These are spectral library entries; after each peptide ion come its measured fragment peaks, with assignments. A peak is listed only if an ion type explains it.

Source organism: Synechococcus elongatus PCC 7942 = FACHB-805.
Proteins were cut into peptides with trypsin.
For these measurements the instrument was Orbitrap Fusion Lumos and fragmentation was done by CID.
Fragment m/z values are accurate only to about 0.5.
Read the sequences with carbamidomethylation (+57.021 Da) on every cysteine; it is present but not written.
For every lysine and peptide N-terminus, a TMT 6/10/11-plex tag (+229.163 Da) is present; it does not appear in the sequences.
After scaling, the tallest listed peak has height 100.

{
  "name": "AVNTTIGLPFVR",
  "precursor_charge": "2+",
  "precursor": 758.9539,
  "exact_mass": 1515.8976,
  "msms": [[273.28,19,"a1"],[301.25,52,"b1"],[372.38,19,"a2"],[400.37,35,"b2"],[501.42,50,"y4-NH3"],[514.45,37,"b3"],[515.42,13,"b3 iso1"],[518.43,56,"y4"],[519.42,17,"y4 iso1"],[587.48,13,"a4"],[615.49,24,"b4"],[688.49,68,"y6"],[689.51,28,"y6 iso1"],[698.50,19,"b5-H2O"],[716.56,43,"b5"],[717.52,15,"b5 iso1"],[749.91,35,"precursor-H2O 2+"],[801.62,37,"y7"],[802.62,14,"y7 iso1"],[811.59,17,"b6-H2O"],[829.62,36,"b6"],[830.62,15,"b6 iso1"],[886.64,86,"b7"],[887.61,36,"b7 iso1"],[902.65,36,"y8"],[903.67,20,"y8 iso1"],[971.74,17,"a8"],[999.71,100,"b8"],[1000.68,47,"b8 iso1"],[1003.72,29,"y9"],[1004.71,17,"y9 iso1"],[1117.74,76,"y10"],[1118.73,42,"y10 iso1"],[1216.82,47,"y11"],[1217.80,31,"y11 iso1"],[1342.89,18,"b11"],[1343.89,12,"b11 iso1"]]
}
Est. probability: 99%

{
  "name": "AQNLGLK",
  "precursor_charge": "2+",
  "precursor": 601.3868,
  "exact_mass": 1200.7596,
  "msms": [[273.21,12,"a1"],[301.19,20,"b1"],[376.28,100,"y1"],[377.33,11,"y1 iso1"],[429.35,21,"b2"],[489.44,13,"y2"],[515.41,11,"a3"],[543.38,29,"b3"],[546.42,65,"y3"],[547.36,13,"y3 iso1"],[592.79,78,"precursor-H2O 2+"],[656.44,26,"b4"],[657.44,13,"b4 iso1"],[659.51,23,"y4"],[713.52,15,"b5"],[773.54,30,"y5"],[774.58,10,"y5 iso1"],[826.59,18,"b6"],[884.58,10,"y6-NH3"],[901.65,15,"y6"],[902.65,10,"y6 iso1"]]
}
Est. probability: 99%